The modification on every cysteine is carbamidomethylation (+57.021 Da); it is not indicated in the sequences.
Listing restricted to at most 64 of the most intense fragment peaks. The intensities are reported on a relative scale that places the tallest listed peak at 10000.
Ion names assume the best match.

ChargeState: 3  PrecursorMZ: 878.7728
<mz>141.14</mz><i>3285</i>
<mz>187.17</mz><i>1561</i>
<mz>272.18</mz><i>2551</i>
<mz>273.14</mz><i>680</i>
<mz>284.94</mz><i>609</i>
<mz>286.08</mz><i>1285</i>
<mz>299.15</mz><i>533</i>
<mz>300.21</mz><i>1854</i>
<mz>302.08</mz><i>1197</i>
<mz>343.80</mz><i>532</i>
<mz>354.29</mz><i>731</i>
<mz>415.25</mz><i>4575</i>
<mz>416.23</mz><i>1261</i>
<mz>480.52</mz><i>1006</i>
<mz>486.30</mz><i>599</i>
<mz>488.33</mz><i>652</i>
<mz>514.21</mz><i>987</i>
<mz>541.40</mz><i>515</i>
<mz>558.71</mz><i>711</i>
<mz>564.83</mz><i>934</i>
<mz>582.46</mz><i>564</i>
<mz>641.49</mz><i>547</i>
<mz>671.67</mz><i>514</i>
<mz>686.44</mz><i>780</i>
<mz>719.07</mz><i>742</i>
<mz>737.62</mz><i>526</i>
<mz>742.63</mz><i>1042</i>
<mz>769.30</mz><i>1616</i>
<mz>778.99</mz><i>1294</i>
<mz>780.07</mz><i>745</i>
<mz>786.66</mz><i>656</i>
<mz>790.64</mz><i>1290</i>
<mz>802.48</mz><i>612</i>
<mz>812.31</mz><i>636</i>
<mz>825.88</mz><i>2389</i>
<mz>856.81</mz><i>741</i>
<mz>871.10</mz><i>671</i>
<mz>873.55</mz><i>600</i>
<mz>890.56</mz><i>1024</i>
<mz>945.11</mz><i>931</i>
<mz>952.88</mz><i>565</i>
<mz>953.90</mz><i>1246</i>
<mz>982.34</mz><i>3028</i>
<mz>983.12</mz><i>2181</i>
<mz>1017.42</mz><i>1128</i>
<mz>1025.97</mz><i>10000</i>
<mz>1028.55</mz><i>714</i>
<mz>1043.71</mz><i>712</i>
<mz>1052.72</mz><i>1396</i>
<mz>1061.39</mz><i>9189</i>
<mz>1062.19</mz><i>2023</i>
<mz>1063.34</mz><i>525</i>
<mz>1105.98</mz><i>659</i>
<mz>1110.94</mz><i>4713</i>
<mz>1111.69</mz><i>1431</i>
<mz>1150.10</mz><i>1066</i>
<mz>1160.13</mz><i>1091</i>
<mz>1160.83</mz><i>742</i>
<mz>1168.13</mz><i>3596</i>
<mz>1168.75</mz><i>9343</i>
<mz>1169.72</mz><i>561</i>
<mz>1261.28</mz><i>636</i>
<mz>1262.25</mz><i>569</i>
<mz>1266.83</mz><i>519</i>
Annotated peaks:
686.44  y(6)
343.80  y(6) 2+
480.52  y(9) 2+
769.30  y(14) 2+
825.88  y(15) 2+
953.90  y(17) 2+
982.34  y(18) 2+
1025.97  y(19) 2+
1061.39  y(20) 2+
1110.94  y(21) 2+
1168.13  y(22) 2+
1261.28  y(23) 2+
300.21  b(2)
415.25  b(3)
514.21  b(4)
272.18  a(2)
486.30  a(4)
416.23  b(3) iso1
Match: LWDVASGQQITGQQYGTDVANARR
Confidence in the match: probable
Calculated monoisotopic mass: 2633.2946 Da | Precursor mass error: +0.7 ppm | From protein: Tol-Pal system protein TolB (tolB, A0AAX3WHL1) | Stretches of unproven order: T11-Y15, G16-D18, V19-R24

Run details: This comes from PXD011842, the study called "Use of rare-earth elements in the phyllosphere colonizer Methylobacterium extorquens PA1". Material from Methylorubrum extorquens PA1 was analysed. Sample conditions: strain: PA1; material: bacterial cells. The digest was prepared with trypsin. Which instrument and fragmentation? Orbitrap Fusion and HCD. Fragment masses are of low resolution, good to about 0.5 m/z.